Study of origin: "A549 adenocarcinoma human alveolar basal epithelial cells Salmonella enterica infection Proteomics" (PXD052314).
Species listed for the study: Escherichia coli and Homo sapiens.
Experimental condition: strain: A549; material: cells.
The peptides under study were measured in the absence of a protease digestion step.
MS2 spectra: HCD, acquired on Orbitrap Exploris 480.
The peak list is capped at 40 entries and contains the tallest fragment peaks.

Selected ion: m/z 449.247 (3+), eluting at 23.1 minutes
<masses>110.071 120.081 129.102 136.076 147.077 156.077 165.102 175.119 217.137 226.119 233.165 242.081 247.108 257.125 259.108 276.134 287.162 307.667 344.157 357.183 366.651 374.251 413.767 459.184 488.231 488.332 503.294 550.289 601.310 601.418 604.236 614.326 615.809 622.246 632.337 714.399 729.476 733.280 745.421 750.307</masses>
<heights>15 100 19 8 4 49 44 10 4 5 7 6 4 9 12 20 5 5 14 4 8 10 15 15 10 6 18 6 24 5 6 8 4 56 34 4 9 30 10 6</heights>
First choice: GGNKMIIEEAKR
Reliability: 0.98
Other possibilities: -
Calculated monoisotopic mass: 1344.7184 Da
Intensity explained: 21%
Bond coverage: 6 of 11
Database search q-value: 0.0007
From protein: T-complex protein 1 subunit epsilon (CCT5, P48643)
Protein's organism: Homo sapiens
Observed mass: 1344.719 Da
Stretches of unproven order: G1-M5, A10-K11
Peak labels: y5+ 632.337; b6+ 601.310; y4+ 503.294; y6+ 745.421; b5+ 488.231; y1+ 175.119; y3+ 374.251; y5-H2O+ 614.326; y5-H2O++ 307.667; b7+ 714.399